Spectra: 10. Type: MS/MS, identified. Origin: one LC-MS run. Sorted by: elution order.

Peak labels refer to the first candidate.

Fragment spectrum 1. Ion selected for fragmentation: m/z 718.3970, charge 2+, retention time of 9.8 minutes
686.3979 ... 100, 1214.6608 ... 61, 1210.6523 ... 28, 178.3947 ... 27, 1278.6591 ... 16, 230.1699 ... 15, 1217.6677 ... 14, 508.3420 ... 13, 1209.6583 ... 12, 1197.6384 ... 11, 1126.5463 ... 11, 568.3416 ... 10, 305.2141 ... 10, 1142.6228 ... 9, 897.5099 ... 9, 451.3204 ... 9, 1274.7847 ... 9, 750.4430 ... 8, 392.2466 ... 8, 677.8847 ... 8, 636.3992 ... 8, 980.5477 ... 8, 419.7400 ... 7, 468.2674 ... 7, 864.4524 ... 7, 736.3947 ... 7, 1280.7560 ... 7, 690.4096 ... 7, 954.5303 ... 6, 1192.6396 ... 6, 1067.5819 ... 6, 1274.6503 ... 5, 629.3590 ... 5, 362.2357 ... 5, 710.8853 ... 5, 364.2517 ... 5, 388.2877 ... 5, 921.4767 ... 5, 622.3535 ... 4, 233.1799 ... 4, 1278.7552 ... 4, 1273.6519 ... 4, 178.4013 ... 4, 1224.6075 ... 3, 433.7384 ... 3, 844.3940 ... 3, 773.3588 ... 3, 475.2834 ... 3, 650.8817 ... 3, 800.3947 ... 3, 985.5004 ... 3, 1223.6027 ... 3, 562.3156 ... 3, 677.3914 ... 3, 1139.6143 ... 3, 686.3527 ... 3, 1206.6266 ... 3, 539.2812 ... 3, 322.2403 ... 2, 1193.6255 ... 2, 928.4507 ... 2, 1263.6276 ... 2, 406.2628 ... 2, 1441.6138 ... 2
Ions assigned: 451.32 -> y1, 508.34 -> y2, 636.40 -> y3, 750.44 -> y4, 897.51 -> y5, 392.25 -> b1, 539.28 -> b2, 686.35 -> b3, 800.39 -> b4, 928.45 -> b5, 980.55 -> y6-64, 475.28 -> b2-64, 622.35 -> b3-64, 736.39 -> b4-64, 864.45 -> b5-64, 921.48 -> b6-64, 364.25 -> a1, 686.40 -> parent-64^2, 305.21 -> whole tag
Assignment: [TMTpro]-SM[Oxidation]FNQGK[TMTpro]
Conf.: 0.90
Also possible: -
Intensity explained: 37%; Bond coverage: 6 of 6

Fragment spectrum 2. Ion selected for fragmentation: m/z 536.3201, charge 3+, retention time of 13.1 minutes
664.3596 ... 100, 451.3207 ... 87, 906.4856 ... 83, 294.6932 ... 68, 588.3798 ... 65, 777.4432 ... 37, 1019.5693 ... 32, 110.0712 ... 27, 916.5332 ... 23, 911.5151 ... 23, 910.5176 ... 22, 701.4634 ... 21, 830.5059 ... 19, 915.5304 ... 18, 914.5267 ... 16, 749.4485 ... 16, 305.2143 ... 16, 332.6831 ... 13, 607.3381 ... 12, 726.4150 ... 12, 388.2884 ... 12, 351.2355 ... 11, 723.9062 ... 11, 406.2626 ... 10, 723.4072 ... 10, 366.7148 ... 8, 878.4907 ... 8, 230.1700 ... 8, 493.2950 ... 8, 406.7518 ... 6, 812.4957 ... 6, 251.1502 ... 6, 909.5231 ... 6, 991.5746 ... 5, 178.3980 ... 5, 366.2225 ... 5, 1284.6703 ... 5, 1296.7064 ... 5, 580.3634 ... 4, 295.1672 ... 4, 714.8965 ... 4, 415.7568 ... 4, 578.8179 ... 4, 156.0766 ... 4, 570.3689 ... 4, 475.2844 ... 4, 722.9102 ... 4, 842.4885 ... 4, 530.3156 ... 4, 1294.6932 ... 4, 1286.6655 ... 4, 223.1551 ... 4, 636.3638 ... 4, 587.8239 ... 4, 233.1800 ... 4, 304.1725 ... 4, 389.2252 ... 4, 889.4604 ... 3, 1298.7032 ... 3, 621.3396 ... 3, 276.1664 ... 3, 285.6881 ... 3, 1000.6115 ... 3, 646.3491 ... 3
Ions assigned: 451.32 -> y1, 588.38 -> y2, 294.69 -> y2^2, 701.46 -> y3, 351.24 -> y3^2, 830.51 -> y4, 415.76 -> y4^2, 1000.61 -> y6, 406.26 -> b1, 493.30 -> b2, 607.34 -> b3, 664.36 -> b4, 777.44 -> b5, 906.49 -> b6, 1019.57 -> b7, 578.82 -> b8^2, 570.37 -> y2-18, 812.50 -> y4-18, 406.75 -> y4-18^2, 475.28 -> b2-18, 646.35 -> b4-18, 889.46 -> b6-17, 636.36 -> a4, 749.45 -> a5, 878.49 -> a6, 991.57 -> a7, 530.32 -> parent-18^3, 223.16 -> internal LH-28, 251.15 -> internal LH, 110.07 -> Imm-H, 305.21 -> whole tag
Assignment: [TMTpro]-TSNGIELHK[TMTpro]
Conf.: 0.99
Also possible: -
Intensity explained: 72%; Bond coverage: 8 of 8

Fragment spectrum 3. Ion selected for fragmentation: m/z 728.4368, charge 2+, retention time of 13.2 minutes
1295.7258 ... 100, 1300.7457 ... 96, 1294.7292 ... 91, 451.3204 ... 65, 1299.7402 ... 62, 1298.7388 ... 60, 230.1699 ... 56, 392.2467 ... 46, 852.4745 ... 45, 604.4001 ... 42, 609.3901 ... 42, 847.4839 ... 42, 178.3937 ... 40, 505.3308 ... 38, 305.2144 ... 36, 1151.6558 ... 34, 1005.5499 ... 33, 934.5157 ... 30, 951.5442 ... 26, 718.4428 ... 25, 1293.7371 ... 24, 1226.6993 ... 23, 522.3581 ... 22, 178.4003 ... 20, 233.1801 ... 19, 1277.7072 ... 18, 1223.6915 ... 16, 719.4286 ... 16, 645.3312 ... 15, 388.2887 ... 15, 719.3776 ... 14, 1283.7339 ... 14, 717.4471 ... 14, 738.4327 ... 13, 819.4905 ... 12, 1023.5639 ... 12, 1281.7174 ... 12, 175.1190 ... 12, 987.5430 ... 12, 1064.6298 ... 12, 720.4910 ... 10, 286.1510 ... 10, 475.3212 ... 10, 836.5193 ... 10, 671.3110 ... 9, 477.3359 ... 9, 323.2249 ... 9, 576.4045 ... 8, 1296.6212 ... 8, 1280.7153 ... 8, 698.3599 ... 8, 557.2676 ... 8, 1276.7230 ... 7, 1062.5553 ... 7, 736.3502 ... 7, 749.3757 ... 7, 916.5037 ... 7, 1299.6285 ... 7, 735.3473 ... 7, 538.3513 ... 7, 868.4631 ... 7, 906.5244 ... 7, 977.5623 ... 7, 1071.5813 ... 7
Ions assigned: 451.32 -> y1, 522.36 -> y2, 609.39 -> y3, 738.43 -> y4, 852.47 -> y5, 951.54 -> y6, 1064.63 -> y7, 392.25 -> b1, 505.33 -> b2, 604.40 -> b3, 718.44 -> b4, 847.48 -> b5, 934.52 -> b6, 1005.55 -> b7, 916.50 -> b6-18, 987.54 -> b7-18, 477.34 -> a2, 576.40 -> a3, 819.49 -> a5, 906.52 -> a6, 977.56 -> a7, 719.43 -> parent-18^2, 305.21 -> whole tag
Assignment: [TMTpro]-SLVNESAK[TMTpro]
Conf.: 0.99
Also possible: -
Intensity explained: 39%; Bond coverage: 7 of 7

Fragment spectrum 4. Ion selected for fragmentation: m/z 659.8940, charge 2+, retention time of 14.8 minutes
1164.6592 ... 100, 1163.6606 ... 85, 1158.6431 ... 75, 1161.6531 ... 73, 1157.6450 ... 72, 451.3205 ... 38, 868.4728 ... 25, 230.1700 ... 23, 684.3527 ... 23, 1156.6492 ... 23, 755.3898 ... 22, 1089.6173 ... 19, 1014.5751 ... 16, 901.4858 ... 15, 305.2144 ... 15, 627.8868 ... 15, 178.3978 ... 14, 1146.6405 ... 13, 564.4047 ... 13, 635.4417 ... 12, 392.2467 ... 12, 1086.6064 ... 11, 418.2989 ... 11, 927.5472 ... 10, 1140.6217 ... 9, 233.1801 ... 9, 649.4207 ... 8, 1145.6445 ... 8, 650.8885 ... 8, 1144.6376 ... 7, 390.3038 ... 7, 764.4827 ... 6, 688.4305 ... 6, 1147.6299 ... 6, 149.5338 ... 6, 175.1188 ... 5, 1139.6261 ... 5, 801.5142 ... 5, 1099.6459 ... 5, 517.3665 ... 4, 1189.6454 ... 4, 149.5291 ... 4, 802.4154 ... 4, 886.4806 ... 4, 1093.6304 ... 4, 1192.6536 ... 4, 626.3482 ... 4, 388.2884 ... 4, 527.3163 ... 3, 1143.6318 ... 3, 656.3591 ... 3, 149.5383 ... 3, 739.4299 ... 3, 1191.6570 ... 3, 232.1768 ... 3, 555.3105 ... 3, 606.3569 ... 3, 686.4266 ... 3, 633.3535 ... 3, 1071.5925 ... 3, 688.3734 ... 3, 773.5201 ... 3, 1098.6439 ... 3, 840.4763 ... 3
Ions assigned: 175.12 -> y1, 688.37 -> y6, 802.42 -> y7, 901.49 -> y8, 418.30 -> b1, 517.37 -> b2, 688.43 -> b4, 801.51 -> b5, 390.30 -> a1, 773.52 -> a5, 650.89 -> parent-18^2, 305.21 -> whole tag
Assignment: [TMTpro]-IVNGLQNTR
Conf.: 0.90
Also possible: -
Intensity explained: 9%; Bond coverage: 6 of 8

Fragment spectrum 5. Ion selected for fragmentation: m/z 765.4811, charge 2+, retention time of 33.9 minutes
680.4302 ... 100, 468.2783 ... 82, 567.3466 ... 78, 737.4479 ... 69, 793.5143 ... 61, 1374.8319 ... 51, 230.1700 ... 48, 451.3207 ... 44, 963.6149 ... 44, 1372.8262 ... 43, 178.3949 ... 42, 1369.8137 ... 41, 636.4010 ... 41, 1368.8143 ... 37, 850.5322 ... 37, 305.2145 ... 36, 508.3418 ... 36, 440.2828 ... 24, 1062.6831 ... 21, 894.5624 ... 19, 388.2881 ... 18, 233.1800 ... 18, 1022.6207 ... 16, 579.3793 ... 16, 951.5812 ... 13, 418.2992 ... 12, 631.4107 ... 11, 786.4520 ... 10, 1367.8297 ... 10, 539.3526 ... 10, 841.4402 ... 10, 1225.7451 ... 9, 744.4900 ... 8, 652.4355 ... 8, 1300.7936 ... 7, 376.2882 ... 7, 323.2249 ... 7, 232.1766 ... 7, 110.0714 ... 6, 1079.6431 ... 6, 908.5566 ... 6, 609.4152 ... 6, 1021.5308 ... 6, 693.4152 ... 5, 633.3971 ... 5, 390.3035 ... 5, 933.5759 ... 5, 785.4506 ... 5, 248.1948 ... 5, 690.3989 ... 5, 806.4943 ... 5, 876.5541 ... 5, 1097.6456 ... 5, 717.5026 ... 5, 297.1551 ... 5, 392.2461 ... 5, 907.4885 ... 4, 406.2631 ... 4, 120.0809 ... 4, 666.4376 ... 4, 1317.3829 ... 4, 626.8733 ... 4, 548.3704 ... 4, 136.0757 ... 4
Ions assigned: 451.32 -> y1, 508.34 -> y2, 579.38 -> y3, 636.40 -> y4, 737.45 -> y5, 850.53 -> y6, 963.61 -> y7, 1062.68 -> y8, 468.28 -> b1, 567.35 -> b2, 680.43 -> b3, 793.51 -> b4, 894.56 -> b5, 951.58 -> b6, 1022.62 -> b7, 1079.64 -> b8, 876.55 -> b5-18, 933.58 -> b6-18, 440.28 -> a1, 539.35 -> a2, 652.44 -> a3, 136.08 -> Imm-Y, 305.21 -> whole tag
Assignment: [TMTpro]-YVLITGAGK[TMTpro]
Conf.: 0.99
Also possible: -
Intensity explained: 61%; Bond coverage: 8 of 8

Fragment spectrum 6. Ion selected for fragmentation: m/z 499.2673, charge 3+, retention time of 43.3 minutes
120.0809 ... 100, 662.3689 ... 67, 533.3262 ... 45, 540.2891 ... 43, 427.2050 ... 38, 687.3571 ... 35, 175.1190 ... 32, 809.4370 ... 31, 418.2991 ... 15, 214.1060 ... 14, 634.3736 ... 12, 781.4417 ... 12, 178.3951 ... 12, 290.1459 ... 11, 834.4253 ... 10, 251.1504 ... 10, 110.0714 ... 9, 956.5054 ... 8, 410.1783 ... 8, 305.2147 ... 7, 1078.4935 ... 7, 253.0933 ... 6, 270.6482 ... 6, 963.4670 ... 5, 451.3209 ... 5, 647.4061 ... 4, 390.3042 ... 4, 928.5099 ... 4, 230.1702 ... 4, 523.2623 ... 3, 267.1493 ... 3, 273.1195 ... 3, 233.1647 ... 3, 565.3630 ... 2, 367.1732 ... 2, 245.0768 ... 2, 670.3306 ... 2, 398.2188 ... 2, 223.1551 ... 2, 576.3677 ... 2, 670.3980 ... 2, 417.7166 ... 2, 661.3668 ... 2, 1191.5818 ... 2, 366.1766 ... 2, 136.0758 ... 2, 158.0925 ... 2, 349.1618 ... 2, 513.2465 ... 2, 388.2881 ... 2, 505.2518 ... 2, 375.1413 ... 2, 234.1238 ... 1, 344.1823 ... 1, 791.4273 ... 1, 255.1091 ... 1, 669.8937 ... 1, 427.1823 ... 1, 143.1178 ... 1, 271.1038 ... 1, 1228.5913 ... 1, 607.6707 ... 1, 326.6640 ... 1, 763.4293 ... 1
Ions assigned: 175.12 -> y1, 290.15 -> y2, 427.21 -> y3, 214.11 -> y3^2, 540.29 -> y4, 270.65 -> y4^2, 687.36 -> y5, 344.18 -> y5^2, 834.43 -> y6, 417.72 -> y6^2, 963.47 -> y7, 1078.49 -> y8, 418.30 -> b1, 533.33 -> b2, 662.37 -> b3, 809.44 -> b4, 956.51 -> b5, 158.09 -> y1-17, 273.12 -> y2-17, 410.18 -> y3-17, 523.26 -> y4-17, 670.33 -> y5-17, 791.43 -> b4-18, 390.30 -> a1, 634.37 -> a3, 781.44 -> a4, 928.51 -> a5, 223.16 -> internal LH-28, 245.08 -> internal DE, 251.15 -> internal LH, 253.09 -> internal HD, 366.18 -> internal LHD, 398.22 -> internal FLH, 513.25 -> internal FLHD, 110.07 -> Imm-H, 120.08 -> Imm-F, 305.21 -> whole tag
Assignment: [TMTpro]-LDEFFLHDR
Conf.: 0.99
Also possible: -
Intensity explained: 90%; Bond coverage: 8 of 8

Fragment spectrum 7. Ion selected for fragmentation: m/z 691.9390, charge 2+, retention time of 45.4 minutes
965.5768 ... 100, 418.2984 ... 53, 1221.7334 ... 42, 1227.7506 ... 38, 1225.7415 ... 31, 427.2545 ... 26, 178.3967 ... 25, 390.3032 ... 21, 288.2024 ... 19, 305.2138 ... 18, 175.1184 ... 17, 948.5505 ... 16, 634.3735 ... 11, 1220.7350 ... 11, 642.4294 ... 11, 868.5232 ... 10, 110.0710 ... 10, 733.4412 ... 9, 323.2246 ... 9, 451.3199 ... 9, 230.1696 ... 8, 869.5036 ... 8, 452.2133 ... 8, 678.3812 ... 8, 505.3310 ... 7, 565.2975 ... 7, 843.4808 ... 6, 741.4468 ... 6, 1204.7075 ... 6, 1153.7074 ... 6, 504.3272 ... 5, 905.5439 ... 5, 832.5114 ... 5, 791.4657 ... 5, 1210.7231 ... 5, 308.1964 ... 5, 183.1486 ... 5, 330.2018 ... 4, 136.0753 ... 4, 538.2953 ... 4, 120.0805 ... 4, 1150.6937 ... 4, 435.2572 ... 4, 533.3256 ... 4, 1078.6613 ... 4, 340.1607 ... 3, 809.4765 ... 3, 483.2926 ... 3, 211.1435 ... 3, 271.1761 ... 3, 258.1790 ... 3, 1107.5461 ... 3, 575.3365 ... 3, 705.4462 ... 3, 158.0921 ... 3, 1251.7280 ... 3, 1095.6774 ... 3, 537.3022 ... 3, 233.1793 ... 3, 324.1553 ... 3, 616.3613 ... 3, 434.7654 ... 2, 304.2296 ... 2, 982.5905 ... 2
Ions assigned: 175.12 -> y1, 288.20 -> y2, 642.43 -> y5, 868.52 -> y7, 434.77 -> y7^2, 965.58 -> y8, 483.29 -> y8^2, 418.30 -> b1, 741.45 -> b4, 869.50 -> b5, 982.59 -> b6, 1095.68 -> b7, 158.09 -> y1-17, 271.18 -> y2-17, 948.55 -> y8-17, 390.30 -> a1, 324.16 -> internal PPE, 452.21 -> internal PPEQ, 565.30 -> internal PPEQI, 678.38 -> internal PPEQIL, 305.21 -> whole tag
Assignment: [TMTpro]-LPPEQILLR
Conf.: 0.99
Also possible: -
Intensity explained: 48%; Bond coverage: 7 of 8

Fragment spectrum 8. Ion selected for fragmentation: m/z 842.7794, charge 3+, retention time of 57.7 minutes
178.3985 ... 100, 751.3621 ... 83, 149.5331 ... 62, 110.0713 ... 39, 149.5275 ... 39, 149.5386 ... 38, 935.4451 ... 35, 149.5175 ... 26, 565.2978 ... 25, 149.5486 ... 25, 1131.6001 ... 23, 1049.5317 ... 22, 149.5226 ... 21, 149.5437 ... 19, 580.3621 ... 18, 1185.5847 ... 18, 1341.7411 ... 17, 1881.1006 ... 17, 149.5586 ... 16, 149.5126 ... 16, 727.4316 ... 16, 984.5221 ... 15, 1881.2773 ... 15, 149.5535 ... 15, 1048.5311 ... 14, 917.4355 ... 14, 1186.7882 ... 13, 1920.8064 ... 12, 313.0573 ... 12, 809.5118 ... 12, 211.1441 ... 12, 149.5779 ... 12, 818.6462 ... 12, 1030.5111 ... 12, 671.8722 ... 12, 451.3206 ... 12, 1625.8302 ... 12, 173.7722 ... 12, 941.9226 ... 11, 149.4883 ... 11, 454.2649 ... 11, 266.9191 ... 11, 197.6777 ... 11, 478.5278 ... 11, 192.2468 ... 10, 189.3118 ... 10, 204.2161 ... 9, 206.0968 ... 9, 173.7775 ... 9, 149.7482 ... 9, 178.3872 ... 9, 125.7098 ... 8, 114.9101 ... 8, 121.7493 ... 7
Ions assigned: 451.32 -> y1, 580.36 -> y2, 727.43 -> y3, 1131.60 -> y6, 1341.74 -> y8, 565.30 -> b2, 751.36 -> b4, 935.45 -> b6, 1048.53 -> b7, 1185.58 -> b8, 917.44 -> b6-18, 1030.51 -> b7-18, 110.07 -> Imm-H
Assignment: [TMTpro]-MEADPSLHPLFEQFEK[TMTpro]
Conf.: 0.99
Also possible: -
Intensity explained: 31%; Bond coverage: 9 of 15

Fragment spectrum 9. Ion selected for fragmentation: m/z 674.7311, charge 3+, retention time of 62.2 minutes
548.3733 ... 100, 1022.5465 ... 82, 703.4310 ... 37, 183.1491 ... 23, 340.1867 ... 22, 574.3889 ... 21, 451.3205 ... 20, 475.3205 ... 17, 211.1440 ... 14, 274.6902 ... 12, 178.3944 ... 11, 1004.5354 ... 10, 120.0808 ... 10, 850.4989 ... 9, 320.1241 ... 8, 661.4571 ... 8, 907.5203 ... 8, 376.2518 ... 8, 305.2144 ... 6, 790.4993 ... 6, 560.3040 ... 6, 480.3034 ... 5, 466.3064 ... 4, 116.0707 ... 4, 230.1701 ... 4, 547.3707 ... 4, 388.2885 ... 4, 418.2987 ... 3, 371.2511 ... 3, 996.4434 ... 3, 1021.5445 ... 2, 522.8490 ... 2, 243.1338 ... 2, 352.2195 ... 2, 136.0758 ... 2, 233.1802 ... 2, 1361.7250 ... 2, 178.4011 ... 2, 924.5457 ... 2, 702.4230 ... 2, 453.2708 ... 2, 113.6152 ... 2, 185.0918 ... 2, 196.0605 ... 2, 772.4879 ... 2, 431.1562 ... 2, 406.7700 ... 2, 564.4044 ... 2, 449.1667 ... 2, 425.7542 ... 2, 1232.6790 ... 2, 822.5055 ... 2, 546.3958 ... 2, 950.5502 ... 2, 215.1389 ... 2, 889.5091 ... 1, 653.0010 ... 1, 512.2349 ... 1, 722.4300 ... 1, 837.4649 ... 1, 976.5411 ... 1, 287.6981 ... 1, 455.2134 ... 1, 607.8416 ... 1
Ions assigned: 451.32 -> y1, 548.37 -> y2, 274.69 -> y2^2, 661.46 -> y3, 790.50 -> y4, 376.25 -> b1, 475.32 -> b2, 574.39 -> b3, 703.43 -> b4, 850.50 -> b5, 907.52 -> b6, 1022.55 -> b7, 1232.68 -> b9, 1361.73 -> b10, 772.49 -> y4-18, 889.51 -> b6-18, 1004.54 -> b7-18, 546.40 -> a3, 822.51 -> a5, 183.15 -> internal PI-28, 211.14 -> internal PI, 215.14 -> internal IE-28, 243.13 -> internal IE, 320.12 -> internal FGD, 340.19 -> internal PIE, 449.17 -> internal EFGD, 453.27 -> internal PIEI, 455.21 -> internal DPIE, 120.08 -> Imm-F, 305.21 -> whole tag
Assignment: [TMTpro]-AVVEFGDPIEIPK[TMTpro]
Conf.: 0.99
Also possible: -
Intensity explained: 83%; Bond coverage: 11 of 12

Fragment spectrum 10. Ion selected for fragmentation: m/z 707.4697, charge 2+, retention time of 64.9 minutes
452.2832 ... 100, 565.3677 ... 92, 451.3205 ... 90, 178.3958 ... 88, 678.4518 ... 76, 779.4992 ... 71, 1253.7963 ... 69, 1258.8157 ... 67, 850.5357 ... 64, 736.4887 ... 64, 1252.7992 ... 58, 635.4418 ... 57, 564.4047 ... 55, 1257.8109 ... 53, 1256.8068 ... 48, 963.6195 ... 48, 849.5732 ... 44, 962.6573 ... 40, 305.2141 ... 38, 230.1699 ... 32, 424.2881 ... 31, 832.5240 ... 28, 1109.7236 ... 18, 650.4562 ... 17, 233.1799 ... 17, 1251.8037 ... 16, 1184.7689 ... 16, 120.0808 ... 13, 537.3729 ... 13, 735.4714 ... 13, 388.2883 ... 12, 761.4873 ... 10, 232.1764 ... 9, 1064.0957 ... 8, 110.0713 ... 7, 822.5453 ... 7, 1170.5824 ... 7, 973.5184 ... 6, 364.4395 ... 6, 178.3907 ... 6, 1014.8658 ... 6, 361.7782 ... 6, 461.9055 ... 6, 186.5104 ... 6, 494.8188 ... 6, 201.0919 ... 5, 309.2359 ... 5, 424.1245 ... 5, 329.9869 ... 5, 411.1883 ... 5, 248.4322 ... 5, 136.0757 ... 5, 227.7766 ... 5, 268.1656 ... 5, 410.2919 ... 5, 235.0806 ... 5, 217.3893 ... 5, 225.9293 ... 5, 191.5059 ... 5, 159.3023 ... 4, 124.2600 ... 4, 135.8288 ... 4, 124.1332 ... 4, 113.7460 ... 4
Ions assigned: 451.32 -> y1, 564.40 -> y2, 635.44 -> y3, 736.49 -> y4, 849.57 -> y5, 962.66 -> y6, 452.28 -> b1, 565.37 -> b2, 678.45 -> b3, 779.50 -> b4, 850.54 -> b5, 963.62 -> b6, 761.49 -> b4-18, 832.52 -> b5-18, 424.29 -> a1, 537.37 -> a2, 650.46 -> a3, 822.55 -> a5, 120.08 -> Imm-F, 305.21 -> whole tag
Assignment: [TMTpro]-FLLTALK[TMTpro]
Conf.: 0.99
Also possible: -
Intensity explained: 59%; Bond coverage: 6 of 6

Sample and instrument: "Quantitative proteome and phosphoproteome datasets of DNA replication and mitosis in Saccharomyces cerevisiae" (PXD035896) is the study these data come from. Sample: Saccharomyces cerevisiae. Sample conditions: strain: W303; material: cells; genotype: wild type; medium: YEPD (yeast extract, peptone, glucose); method: TMT isobaric labelling. For digestion, trypsin was used. Dissociation method: HCD.